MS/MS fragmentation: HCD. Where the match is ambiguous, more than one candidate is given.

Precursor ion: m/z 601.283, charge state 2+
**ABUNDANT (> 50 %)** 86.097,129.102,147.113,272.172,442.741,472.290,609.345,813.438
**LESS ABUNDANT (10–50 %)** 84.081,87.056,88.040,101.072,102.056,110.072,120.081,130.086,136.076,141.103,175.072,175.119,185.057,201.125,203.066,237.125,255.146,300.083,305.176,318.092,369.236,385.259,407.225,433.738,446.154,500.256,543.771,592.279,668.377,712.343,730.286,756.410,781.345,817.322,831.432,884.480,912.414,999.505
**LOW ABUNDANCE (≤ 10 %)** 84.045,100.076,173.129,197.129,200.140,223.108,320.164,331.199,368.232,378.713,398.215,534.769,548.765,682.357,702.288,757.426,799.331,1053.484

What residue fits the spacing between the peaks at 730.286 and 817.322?
The interval measures 87.036 and matches serine (S), residue mass 87.032.

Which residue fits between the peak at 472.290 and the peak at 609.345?
The two peaks differ by 137.055; this matches histidine (H), residue mass 137.059.

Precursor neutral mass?
1200.551 Da, found by subtracting 1.00728 from the m/z and multiplying the difference by 2.

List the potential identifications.
DSDAGFHSLPR, probability 99%

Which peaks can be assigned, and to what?
86.097: immonium L/I | 88.040: a1 | 110.072: immonium H | 120.081: immonium F | 173.129: int. SL-CO | 175.072: a2 | 175.119: y1 | 185.057: b2-H2O | 201.125: int. SL | 203.066: b2 | 255.146: y2-NH3 | 272.172: y2 | 300.083: b3-H2O | 305.176: y5²⁺ | 318.092: b3 | 368.232: y3-NH3 | 378.713: y6²⁺ | 385.259: y3 | 398.215: y7-H2O²⁺ | 407.225: y7²⁺ | 433.738: y8-H2O²⁺ | 442.741: y8²⁺ | 446.154: b5 | 472.290: y4 | 500.256: y9²⁺ | 534.769: y10-H2O²⁺ | 543.771: y10²⁺ | 592.279: prec-H2O²⁺ | 609.345: y5 | 702.288: a7 | 730.286: b7 | 756.410: y6 | 813.438: y7 | 817.322: b8 | 884.480: y8 | 999.505: y9

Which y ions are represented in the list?
y1, y2, y3, y4, y5, y6, y7, y8, y9 and y10.